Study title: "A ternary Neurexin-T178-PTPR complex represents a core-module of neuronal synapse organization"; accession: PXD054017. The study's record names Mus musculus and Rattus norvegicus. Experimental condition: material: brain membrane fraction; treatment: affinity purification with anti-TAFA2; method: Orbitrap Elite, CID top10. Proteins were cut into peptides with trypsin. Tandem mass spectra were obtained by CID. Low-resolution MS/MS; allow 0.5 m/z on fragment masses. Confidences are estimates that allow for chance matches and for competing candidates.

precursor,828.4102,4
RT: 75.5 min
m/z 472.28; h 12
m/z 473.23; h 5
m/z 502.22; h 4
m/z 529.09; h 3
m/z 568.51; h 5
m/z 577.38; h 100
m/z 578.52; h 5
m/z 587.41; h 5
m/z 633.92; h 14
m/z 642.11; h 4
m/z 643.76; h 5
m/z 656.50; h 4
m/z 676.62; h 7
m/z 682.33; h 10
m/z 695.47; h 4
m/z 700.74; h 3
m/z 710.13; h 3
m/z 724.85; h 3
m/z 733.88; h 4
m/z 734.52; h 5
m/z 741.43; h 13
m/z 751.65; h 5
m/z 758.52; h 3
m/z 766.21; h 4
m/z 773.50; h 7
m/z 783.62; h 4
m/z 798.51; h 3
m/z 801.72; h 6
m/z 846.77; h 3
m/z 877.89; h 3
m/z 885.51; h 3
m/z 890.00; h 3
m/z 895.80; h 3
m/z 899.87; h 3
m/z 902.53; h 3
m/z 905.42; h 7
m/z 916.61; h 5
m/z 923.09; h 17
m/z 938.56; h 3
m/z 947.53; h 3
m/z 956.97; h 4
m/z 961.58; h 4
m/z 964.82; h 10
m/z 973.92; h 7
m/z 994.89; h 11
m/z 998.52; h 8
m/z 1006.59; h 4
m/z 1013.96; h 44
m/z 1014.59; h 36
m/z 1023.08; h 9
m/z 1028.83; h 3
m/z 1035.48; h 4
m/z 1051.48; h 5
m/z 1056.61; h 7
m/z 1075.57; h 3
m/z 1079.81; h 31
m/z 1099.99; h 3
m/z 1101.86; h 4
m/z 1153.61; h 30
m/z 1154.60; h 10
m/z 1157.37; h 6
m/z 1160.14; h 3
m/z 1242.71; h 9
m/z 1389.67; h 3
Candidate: [Formyl]-DRNDLVSGIDEFLDQVTVLPPGEWDPSIR [70%]
Neutral mass: 3309.612 Da
Peak identities:
472.28  y4
473.23  y4 M+1
577.38  y10^2
587.41  y5
633.92  y11^2
741.43  b6
773.50  y6
783.62  y14^2
902.53  y7
923.09  b16^2
961.58  y17^2
964.82  b17-H2O^2
998.52  b9
1013.96  b18-H2O^2
1023.08  b18^2
1056.61  y9
1079.81  b19^2
1153.61  y10
1154.60  y10 M+1
1157.37  y20^2
1389.67  b12